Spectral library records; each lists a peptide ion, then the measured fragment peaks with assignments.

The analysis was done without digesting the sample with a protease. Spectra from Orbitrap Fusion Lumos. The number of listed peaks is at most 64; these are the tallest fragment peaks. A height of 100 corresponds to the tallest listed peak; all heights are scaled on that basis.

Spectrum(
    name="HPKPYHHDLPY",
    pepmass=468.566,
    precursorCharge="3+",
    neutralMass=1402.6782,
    masses=[110.0710, 120.0804, 122.0809, 129.1018, 136.0754, 138.0656, 178.1510, 182.0805, 226.1542, 233.1275, 235.1181, 249.1585, 253.0922, 279.1326, 345.2014, 347.2240, 348.1649, 366.1746, 366.6990, 375.8561, 376.1903, 390.1500, 398.1803, 437.1511, 498.2348, 535.2411, 563.7819, 623.3271, 650.2653, 661.3033, 726.2298, 732.3903, 735.3554, 742.3740, 760.3860, 763.3500, 774.3827, 778.3589, 790.2289, 851.4384, 863.4458, 869.4493, 875.4128, 879.4315, 891.4432, 897.4426, 919.4347, 940.4855, 960.4998, 970.4835, 984.4760, 988.4956, 994.4595, 1012.4697, 1041.4709, 1079.5470, 1097.5590, 1107.5424, 1125.5535],
    heights=[25, 3, 2, 11, 5, 1, 1, 2, 6, 2, 13, 2, 6, 41, 3, 1, 1, 2, 1, 1, 1, 1, 2, 1, 1, 1, 1, 3, 11, 5, 1, 1, 2, 3, 9, 5, 2, 5, 2, 2, 2, 5, 30, 3, 5, 7, 1, 4, 13, 2, 1, 33, 25, 100, 2, 11, 37, 17, 43],
    ion=["imm. H", "", "", "", "imm. Y", "", "", "y1+", "internal-PK", "", "b2+", "", "internal-HD", "y2+", "b3-H2O+", "", "", "internal-HDL", "", "", "", "internal-HHD", "internal-PYH", "", "", "internal-PYHH", "", "b5+", "internal-PYHHD", "", "", "a6+", "", "b6-H2O+", "b6+", "y6-H2O+", "", "", "", "", "", "a7+", "", "b7-H2O+", "", "b7+", "", "", "", "", "a8+", "", "b8-H2O+", "b8+", "y8+", "", "a9+", "b9-H2O+", "b9+"]
)
P(correct): 0.99